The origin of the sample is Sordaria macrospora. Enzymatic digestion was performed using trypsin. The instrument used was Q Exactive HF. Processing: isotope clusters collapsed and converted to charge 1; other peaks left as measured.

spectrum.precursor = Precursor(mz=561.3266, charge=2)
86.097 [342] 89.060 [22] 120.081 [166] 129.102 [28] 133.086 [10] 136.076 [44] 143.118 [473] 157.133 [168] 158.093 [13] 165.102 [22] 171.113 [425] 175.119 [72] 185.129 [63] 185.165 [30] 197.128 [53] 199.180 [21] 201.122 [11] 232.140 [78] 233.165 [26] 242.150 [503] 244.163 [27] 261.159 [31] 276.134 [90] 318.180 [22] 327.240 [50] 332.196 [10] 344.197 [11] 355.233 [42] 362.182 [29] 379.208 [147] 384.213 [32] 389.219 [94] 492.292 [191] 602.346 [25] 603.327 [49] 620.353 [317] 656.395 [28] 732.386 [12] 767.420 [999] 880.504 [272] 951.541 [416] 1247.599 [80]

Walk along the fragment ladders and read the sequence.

The uncharged mass of the precursor at m/z 561.3266 (2+) is 1120.639 Da.

y series, C-terminal end first, starting from the mass of water plus a proton (19.018):
y1 175.119: +156.101 = R
y2 232.140: +57.021 = G
y3 379.208: +147.068 = F
y4 492.292: +113.084 = L/I
y5 620.353: +128.061 = Q
y6 767.420: +147.067 = F
y7 880.504: +113.084 = L/I
y8 951.541: +71.037 = A
Step from the final y ion to the whole peptide (MH+): 170.10 = perhaps A + V, or G + L/I (order unknown)

b series (read from the N-terminus; start 1.007, a proton):
b2 171.113: +170.106 = perhaps A + V, or G + L/I (order unknown)
b3 242.150: +71.037 = A
b4 355.233: +113.083 = L/I

Sequence with mass gaps: [170.106]ALFQLFGR. L = Leu or Ile.

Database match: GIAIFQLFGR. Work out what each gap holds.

170.106 Da is GI, whose residues add up to 170.106.
Calculated mass 1120.639 Da; observed 1120.639 Da.

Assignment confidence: 99%
Identified fragments:
175.119: y1
232.140: y2
379.208: y3
492.292: y4
620.353: y5
767.420: y6
384.213: y6++
880.504: y7
951.541: y8
171.113: b2
242.150: b3
355.233: b4
158.093: y1-NH3
362.182: y3-NH3
603.327: y5-NH3
143.118: a2
327.240: a4
157.133: int IA-CO
185.129: int IA
233.165: int IF-CO
261.159: int IF
276.134: int FQ
318.180: int LFG
332.196: int AIF
389.219: int IFQ
86.097: Imm-L/I
120.081: Imm-F